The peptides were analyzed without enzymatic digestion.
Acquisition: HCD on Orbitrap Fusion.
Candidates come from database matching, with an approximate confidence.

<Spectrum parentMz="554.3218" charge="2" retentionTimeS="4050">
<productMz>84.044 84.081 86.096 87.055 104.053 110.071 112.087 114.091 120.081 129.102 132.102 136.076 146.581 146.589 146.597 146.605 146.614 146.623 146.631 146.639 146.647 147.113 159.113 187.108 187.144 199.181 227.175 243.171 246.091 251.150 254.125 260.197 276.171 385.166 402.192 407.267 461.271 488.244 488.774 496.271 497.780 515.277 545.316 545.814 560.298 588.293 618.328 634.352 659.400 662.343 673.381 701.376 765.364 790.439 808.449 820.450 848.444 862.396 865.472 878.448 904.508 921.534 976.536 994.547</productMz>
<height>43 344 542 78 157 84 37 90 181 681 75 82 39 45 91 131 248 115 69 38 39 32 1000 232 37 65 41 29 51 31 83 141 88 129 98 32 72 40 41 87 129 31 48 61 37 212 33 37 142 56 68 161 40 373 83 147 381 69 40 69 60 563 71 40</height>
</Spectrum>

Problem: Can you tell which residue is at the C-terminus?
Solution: Leucine or isoleucine, symbol L/I.

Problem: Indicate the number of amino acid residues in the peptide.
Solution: A total of 9 residues.

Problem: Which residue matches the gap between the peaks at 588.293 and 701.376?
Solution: The separation is 113.083, consistent with leucine or isoleucine (L/I) at residue mass 113.084.

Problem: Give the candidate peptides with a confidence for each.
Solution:
1. SVMNRIFKL - near certain, 99%

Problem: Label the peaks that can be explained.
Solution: y1 at 132.102, y2 at 260.197, y3 at 407.267, y7 at 921.534, y7++ at 461.271, b2 at 187.108, b5 at 588.293, b6 at 701.376, b7 at 848.444, b8 at 976.536, b8++ at 488.774, y1-H2O at 114.091, y2-NH3 at 243.171, y7-NH3 at 904.508, a2 at 159.113, a5 at 560.298, a6 at 673.381, a7 at 820.450, precursor-H2O++ at 545.316, precursor-NH3++ at 545.814, int. MN at 246.091, int. FK at 276.171, int. MNR at 402.192, int. MNRI at 515.277, imm K-NH3 at 84.081, imm L/I at 86.096, imm N at 87.055, imm M at 104.053, imm R-NH3 at 112.087, imm F at 120.081

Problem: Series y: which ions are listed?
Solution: y1, y2, y3 and y7.